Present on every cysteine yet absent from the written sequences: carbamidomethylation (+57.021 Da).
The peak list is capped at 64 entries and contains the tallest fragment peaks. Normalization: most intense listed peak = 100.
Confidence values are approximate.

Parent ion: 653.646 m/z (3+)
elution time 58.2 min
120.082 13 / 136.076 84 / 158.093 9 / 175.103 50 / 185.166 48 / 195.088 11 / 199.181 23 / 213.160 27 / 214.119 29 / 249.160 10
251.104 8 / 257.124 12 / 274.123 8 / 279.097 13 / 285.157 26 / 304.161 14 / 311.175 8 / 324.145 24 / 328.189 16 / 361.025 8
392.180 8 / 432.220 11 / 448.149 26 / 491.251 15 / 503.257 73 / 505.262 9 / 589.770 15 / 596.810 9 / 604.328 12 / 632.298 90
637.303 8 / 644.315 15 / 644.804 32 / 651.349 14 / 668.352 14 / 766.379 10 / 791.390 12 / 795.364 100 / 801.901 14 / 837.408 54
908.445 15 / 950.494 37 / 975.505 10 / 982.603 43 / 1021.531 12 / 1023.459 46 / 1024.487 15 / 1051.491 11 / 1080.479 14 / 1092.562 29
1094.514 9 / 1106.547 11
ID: LVDYICTADLYEAQER (99%)
Modified residues: only the fixed ones | Theoretical neutral mass: 1957.9091 Da | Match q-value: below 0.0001 | Neutral mass: 1957.916 Da | Residues whose order the peaks leave open: L1-V2, C6-T7, A8-D9, E15-R16
Annotated peaks: 136.076 immonium Y, 158.093 y1-NH3, 185.166 a2, 213.160 b2, 251.104 internal DY-CO, 274.123 internal IC, 279.097 internal DY, 304.161 y2, 328.189 b3, 392.180 internal DYI, 432.220 y3, 448.149 internal CTAD, 491.251 b4, 503.257 y4, 589.770 y10-NH3 2+, 604.328 b5, 632.298 y5, 795.364 y6, 908.445 y7, 1094.514 y9

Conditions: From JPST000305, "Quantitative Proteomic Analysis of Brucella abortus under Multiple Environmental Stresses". The analysed material came from Brucella abortus. Recorded for this sample: strain: 104-M; material: cells. The protease here was trypsin. Which instrument? Q Exactive.